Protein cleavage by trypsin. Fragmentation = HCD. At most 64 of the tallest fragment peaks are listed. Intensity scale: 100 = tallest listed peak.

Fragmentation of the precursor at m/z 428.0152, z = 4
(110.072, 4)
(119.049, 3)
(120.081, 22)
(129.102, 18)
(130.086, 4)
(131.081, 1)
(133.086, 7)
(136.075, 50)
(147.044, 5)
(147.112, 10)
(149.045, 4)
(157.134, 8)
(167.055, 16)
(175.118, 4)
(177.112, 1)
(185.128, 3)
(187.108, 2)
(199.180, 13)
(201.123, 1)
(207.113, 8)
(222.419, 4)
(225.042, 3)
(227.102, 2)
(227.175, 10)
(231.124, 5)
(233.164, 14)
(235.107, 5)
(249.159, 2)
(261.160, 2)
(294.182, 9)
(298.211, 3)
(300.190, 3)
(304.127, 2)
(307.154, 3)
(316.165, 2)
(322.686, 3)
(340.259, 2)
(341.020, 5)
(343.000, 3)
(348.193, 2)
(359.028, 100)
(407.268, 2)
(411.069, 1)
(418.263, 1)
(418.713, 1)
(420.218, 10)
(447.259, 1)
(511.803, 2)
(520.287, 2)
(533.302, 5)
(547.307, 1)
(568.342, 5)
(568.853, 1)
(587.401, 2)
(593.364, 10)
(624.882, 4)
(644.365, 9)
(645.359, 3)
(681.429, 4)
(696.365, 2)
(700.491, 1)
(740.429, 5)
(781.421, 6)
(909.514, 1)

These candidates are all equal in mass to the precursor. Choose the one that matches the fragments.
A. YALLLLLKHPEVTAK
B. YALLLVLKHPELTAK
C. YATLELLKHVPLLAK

The answer is A.

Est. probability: 0.99
Peak assignments:
147.112 y1
418.263 y4
547.307 y5
644.365 y6
322.686 y6++
781.421 y7
909.514 y8
511.803 y9++
568.342 y10++
624.882 y11++
681.429 y12++
235.107 b2
348.193 b3
129.102 y1-H2O
130.086 y1-NH3
201.123 y2-NH3
207.113 a2
298.211 internal ALL
340.259 internal LLL
110.072 immonium H
136.075 immonium Y